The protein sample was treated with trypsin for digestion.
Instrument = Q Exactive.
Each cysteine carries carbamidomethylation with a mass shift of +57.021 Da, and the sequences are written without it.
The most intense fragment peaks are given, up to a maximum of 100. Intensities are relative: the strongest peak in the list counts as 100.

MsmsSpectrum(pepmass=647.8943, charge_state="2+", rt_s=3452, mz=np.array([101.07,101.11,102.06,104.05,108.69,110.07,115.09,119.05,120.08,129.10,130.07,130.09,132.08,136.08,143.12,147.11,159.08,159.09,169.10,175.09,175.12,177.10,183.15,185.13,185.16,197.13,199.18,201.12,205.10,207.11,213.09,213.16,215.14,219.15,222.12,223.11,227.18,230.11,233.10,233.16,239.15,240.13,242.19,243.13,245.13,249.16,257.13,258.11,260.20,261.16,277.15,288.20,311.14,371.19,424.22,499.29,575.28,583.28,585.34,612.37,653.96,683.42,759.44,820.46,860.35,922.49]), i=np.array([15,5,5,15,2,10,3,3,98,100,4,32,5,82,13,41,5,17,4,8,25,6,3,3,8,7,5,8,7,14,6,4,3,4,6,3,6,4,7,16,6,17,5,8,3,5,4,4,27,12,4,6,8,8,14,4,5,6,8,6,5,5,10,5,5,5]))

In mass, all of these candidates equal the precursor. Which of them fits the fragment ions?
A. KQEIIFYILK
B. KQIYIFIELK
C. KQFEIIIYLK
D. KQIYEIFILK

Answer: A, KQEIIFYILK.

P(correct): 99%
Identified fragments:
mz,ion
129.10,y1-H2O
120.08,Imm-F
136.08,Imm-Y
147.11,y1
130.09,y1-NH3
260.20,y2
240.13,b2-NH3
233.16,internal-IF-CO
101.07,Imm-Q
424.22,internal-IFY
261.16,internal-IF
759.44,b6
311.14,internal-FY
371.19,internal-QEI
243.13,internal-EI
612.37,b5
239.15,b2-H2O
227.18,internal-II
102.06,Imm-E
199.18,internal-II-CO
101.11,a1
242.19,y2-H2O
249.16,internal-YI-CO
683.42,y5
230.11,internal-QE-CO
258.11,internal-QE
499.29,b4
277.15,internal-YI
215.14,internal-EI-CO